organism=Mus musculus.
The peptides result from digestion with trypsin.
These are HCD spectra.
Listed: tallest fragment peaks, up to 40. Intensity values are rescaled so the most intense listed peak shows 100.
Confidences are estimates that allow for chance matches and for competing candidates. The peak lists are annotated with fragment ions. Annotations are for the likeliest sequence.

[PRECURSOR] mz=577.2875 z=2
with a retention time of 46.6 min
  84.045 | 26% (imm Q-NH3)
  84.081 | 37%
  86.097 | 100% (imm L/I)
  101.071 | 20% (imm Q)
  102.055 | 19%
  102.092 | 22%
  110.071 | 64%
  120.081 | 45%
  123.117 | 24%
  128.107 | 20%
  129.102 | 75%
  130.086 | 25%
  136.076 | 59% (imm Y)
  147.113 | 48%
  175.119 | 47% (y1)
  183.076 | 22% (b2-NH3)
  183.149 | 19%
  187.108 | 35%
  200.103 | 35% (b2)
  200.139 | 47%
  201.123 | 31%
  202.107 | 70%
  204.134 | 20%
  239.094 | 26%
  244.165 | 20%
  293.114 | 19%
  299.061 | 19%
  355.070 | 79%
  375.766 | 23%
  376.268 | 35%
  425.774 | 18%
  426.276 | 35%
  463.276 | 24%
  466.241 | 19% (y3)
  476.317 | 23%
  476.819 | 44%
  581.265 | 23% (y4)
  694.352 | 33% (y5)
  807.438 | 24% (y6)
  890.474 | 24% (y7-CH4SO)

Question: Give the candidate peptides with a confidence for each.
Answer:
1) AQM[+15.9949]LLDQYR | 99%